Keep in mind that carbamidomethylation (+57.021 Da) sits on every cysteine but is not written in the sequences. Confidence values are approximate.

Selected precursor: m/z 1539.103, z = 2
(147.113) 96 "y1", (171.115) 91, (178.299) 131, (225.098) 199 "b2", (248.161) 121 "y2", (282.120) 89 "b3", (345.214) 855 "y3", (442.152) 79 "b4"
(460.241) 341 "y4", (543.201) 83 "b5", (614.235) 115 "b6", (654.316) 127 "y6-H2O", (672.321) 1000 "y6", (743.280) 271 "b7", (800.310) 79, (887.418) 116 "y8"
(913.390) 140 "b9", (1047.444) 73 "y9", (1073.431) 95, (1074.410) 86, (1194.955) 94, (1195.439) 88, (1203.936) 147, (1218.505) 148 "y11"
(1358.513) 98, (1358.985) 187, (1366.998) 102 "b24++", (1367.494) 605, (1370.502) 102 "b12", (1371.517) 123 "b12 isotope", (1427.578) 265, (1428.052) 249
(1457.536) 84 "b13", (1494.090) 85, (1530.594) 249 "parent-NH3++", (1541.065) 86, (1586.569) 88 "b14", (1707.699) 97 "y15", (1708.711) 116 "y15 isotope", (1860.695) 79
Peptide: SHGCTAEGLCCHSECLGNCSQPDDPTK
Assignment confidence: very high
Other candidates: none in contention
PTMs: only the fixed ones
Elemental formula: C118H185N39O48S5
Backbone bonds with an ion: 18 of 26
Stretches of unproven order: S1-H2, G8-L9, C10-H12, C15-L16, G17-N18, S20-Q21, P22-D23

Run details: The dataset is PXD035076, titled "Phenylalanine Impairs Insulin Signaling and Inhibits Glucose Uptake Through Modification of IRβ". Taxon: Homo sapiens. The study asks whether phenylalanine impairs insulin signalling by modifying the insulin receptor. FLAG-tagged insulin receptor was expressed in HepG2 cells grown without or with methyl-phenylalanine, immunoprecipitated and analysed by LC-MS/MS to detect phenylalanylation of lysine 1057/1079 of the receptor beta chain. The sample: strain: HepG2; material: cells; genotype: ectopic expression of FLAG-tagged insulin receptor; extract: anti-FLAG immunoprecipitation of insulin receptor, on-bead trypsin digest. Peptides were generated by digestion with trypsin. The peptide ions were fragmented by HCD; the mass spectrometer was Orbitrap Fusion Lumos.